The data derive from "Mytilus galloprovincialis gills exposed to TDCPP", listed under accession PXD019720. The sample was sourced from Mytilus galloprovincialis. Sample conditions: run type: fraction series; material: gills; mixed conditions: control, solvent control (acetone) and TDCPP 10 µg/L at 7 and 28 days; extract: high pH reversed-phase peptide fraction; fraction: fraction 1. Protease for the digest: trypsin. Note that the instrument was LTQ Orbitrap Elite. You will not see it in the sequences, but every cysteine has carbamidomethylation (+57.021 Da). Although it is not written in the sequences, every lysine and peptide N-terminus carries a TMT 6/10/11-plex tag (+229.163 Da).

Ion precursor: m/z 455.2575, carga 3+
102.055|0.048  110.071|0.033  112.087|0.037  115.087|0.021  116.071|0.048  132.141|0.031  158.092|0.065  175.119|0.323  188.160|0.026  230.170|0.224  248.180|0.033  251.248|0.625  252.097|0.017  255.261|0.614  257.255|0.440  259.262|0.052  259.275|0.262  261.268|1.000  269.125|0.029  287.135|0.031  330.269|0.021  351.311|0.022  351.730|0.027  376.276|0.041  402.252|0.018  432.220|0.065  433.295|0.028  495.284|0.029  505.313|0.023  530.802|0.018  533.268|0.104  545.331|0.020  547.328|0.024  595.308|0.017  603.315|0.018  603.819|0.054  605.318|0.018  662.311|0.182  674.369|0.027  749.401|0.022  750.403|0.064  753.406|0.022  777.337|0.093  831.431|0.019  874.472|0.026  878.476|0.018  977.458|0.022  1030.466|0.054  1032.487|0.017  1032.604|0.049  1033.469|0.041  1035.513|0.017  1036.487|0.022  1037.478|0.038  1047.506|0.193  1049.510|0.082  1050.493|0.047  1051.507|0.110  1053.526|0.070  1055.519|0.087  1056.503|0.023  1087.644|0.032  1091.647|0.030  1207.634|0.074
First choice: KDETGAER
Estimated confidence: 99%
Mods: only the fixed ones
Calculated monoisotopic mass: 1362.7509 Da
Intensity explained: 21%
Neutral mass: 1362.751 Da
Order not fixed by the main ion series: none
Peak labels:
102.055|0.048[immonium E]  110.071|0.033[none]  112.087|0.037[immonium R-NH3]  115.087|0.021[none]  116.071|0.048[none]  132.141|0.031[none]  158.092|0.065[y1-NH3]  175.119|0.323[y1]  188.160|0.026[none]  230.170|0.224[whole tag]  248.180|0.033[none]  251.248|0.625[none]  252.097|0.017[none]  255.261|0.614[none]  257.255|0.440[none]  259.262|0.052[none]  259.275|0.262[none]  261.268|1.000[none]  269.125|0.029[none]  287.135|0.031[y2-NH3]  330.269|0.021[none]  351.311|0.022[none]  351.730|0.027[b2++]  376.276|0.041[none]  402.252|0.018[none]  432.220|0.065[y4]  433.295|0.028[none]  495.284|0.029[b5++]  505.313|0.023[none]  530.802|0.018[b6++]  533.268|0.104[y5]  545.331|0.020[none]  547.328|0.024[none]  595.308|0.017[none]  603.315|0.018[none]  603.819|0.054[none]  605.318|0.018[none]  662.311|0.182[y6]  674.369|0.027[none]  749.401|0.022[none]  750.403|0.064[none]  753.406|0.022[none]  777.337|0.093[y7]  831.431|0.019[none]  874.472|0.026[none]  878.476|0.018[none]  977.458|0.022[none]  1030.466|0.054[none]  1032.487|0.017[none]  1032.604|0.049[none]  1033.469|0.041[none]  1035.513|0.017[none]  1036.487|0.022[none]  1037.478|0.038[none]  1047.506|0.193[none]  1049.510|0.082[none]  1050.493|0.047[none]  1051.507|0.110[none]  1053.526|0.070[none]  1055.519|0.087[none]  1056.503|0.023[none]  1087.644|0.032[none]  1091.647|0.030[none]  1207.634|0.074[none]